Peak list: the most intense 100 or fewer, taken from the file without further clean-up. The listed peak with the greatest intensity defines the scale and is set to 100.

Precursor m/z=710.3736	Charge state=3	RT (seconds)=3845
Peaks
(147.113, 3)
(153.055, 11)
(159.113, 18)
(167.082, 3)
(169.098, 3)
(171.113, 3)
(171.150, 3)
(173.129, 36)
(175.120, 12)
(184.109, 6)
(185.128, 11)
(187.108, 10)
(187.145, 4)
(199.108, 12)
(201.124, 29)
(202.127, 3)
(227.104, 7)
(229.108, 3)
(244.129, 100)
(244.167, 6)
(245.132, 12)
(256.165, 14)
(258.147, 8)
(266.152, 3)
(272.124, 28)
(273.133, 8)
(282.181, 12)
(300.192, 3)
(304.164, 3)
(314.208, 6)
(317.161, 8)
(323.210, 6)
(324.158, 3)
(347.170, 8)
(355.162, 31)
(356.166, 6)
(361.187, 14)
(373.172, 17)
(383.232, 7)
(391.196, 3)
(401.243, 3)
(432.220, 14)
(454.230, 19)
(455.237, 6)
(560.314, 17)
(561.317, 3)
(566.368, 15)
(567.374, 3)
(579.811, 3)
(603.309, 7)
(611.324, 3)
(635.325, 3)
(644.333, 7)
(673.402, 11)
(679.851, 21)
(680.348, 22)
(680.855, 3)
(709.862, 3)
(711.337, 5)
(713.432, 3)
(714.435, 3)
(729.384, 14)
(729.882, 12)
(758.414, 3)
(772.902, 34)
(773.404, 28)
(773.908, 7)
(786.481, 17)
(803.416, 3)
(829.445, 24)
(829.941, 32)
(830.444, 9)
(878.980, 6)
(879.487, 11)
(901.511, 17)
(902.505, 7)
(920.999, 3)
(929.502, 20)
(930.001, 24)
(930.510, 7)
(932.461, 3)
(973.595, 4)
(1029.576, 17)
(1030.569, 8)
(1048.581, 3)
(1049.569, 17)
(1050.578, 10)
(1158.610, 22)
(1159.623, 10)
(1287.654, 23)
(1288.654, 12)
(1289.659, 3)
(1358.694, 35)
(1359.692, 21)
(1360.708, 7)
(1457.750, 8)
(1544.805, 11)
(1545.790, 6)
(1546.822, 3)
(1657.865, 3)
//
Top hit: (cam)-DVTVLSVAEEQDLLKQER (medium, 75%); D(cam)VTVLSVAEEQDLLKQER (very low, 15%)
Too few site-determining ions to place the modification firmly.
Organism: Homo sapiens
Measured neutral mass: 2128.099 Da
Ion assignments for the first candidate: 159.113 internal SV-CO, 169.098 internal SV-H2O, 171.113 internal VA, 173.129 internal VT-CO, 175.120 y1, 187.108 internal SV, 201.124 internal VT, 202.127 internal VT 13C, 244.129 a2, 245.132 a2 13C, 258.147 internal SVA, 272.124 b2, 282.181 internal VTV-H2O, 300.192 internal VTV, 304.164 y2, 314.208 internal TVL, 355.162 b3-H2O, 356.166 b3-H2O 13C, 373.172 b3, 401.243 internal TVLS, 432.220 y3, 454.230 b4-H2O, 455.237 b4-H2O 13C, 560.314 y4, 561.317 y4 13C, 579.811 y9²⁺, 635.325 y10-H2O²⁺, 644.333 y10²⁺, 673.402 y5, 679.851 y11²⁺, 680.348 y11²⁺ 13C, 680.855 y11²⁺ 13C2, 729.384 y12²⁺, 729.882 y12²⁺ 13C, 772.902 y13²⁺, 773.404 y13²⁺ 13C, 773.908 y13²⁺ 13C2, 786.481 y6, 829.445 y14²⁺, 829.941 y14²⁺ 13C, 830.444 y14²⁺ 13C2, 878.980 y15²⁺, 879.487 y15²⁺ 13C, 901.511 y7, 920.999 y16-NH3²⁺, 929.502 y16²⁺, 930.001 y16²⁺ 13C, 930.510 y16²⁺ 13C2, 1029.576 y8, 1158.610 y9, 1159.623 y9 13C, 1287.654 y10, 1288.654 y10 13C, 1289.659 y10 13C2, 1358.694 y11, 1359.692 y11 13C, 1457.750 y12, 1544.805 y13, 1657.865 y14

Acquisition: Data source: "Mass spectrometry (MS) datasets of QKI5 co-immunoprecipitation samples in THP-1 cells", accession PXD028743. The material is from Homo sapiens. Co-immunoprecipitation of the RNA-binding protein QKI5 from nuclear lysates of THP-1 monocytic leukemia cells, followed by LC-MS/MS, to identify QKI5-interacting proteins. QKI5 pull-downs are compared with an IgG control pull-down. Conditions of this sample: strain: THP-1; material: nuclear lysate; treatment: anti-QKI5 immunoprecipitation. Peptides were produced with trypsin as the protease. Which instrument and fragmentation? Q Exactive and HCD.